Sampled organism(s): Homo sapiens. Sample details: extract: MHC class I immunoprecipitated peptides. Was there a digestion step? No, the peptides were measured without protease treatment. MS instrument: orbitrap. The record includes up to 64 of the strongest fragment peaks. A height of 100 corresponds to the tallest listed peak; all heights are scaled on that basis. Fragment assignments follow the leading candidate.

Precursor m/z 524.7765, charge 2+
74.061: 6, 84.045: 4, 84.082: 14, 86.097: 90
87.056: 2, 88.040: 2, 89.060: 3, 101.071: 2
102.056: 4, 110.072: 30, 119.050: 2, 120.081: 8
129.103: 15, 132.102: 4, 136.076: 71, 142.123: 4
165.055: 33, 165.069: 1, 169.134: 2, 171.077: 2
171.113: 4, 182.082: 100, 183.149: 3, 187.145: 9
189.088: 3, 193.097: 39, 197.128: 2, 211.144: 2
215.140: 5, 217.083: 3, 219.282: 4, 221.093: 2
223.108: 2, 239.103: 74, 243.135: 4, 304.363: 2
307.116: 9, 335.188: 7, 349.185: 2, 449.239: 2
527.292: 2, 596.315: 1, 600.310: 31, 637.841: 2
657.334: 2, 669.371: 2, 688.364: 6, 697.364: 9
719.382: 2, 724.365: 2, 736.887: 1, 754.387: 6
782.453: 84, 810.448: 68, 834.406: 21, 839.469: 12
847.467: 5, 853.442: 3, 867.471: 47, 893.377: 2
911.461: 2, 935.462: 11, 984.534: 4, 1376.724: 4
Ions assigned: 182.082 y1 +Y, 239.103 y2 +G, 449.239 y4 +PL, 719.382 y7 +RGG, 834.406 y8 +D, 935.462 y9 +T, 215.140 b2 +LT, 600.310 b6, 697.364 b7 +P, 349.185 b7 2+, 810.448 b8 +L, 867.471 b9 +G, 221.093 y2-H2O, 197.128 b2-H2O, 187.145 a2, 669.371 a7, 782.453 a8, 839.469 a9, 171.113 internal LG, 183.149 internal PL-CO, 189.088 internal TD-CO, 211.144 internal PL, 217.083 internal TD, 74.061 imm T, 86.097 imm L/I, 88.040 imm D, 136.076 imm Y
Suggested sequence: LTDRGGPLGY, probability 0.99
Modified residues: none; Elemental formula: C46H73N13O15; Calculated mass: 1047.5349 Da; Bond coverage: 7 of 9; From protein: ADAMTS-like protein 4 (ADAMTSL4, Q6UY14); Taxon: Homo sapiens; Neutral mass: 1047.538 Da